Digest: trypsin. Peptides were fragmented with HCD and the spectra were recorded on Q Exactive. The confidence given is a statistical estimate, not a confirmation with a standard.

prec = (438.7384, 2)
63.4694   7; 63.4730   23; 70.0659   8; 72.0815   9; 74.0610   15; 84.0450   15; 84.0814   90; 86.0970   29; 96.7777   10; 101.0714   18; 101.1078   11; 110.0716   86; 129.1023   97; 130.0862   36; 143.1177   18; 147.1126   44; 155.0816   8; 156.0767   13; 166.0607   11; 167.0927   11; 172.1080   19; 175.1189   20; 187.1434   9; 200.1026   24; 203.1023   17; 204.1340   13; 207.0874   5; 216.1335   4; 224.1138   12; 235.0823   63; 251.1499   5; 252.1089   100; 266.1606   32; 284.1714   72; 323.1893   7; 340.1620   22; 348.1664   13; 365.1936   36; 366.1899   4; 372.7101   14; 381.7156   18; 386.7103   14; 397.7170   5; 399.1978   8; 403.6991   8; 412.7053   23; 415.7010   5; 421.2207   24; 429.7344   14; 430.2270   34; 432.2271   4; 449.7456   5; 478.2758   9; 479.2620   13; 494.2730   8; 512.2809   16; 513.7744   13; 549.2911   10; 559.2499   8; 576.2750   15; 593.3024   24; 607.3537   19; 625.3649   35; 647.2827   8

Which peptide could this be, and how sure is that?
1. NHLLDHK	confident

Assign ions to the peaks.
147.1126 [y1]; 284.1714 [y2]; 399.1978 [y3]; 512.2809 [y4]; 625.3649 [y5]; 381.7156 [y6++]; 252.1089 [b2]; 365.1936 [b3]; 478.2758 [b4]; 593.3024 [b5]; 129.1023 [y1-H2O]; 130.0862 [y1-NH3]; 266.1606 [y2-H2O]; 494.2730 [y4-H2O]; 607.3537 [y5-H2O]; 372.7101 [y6-H2O++]; 235.0823 [b2-NH3]; 348.1664 [b3-NH3]; 576.2750 [b5-NH3]; 224.1138 [a2]; 429.7344 [p-H2O++]; 430.2270 [p-NH3++]; 251.1499 [HL internal]; 479.2620 [HLLD internal]; 84.0814 [immonium K-NH3]; 86.0970 [immonium L/I]; 101.1078 [immonium K]; 110.0716 [immonium H]

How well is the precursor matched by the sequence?
The computed m/z is 438.7380; the error is therefore +1.0 ppm.

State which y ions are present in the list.
y1, y2, y3, y4, y5 and y6.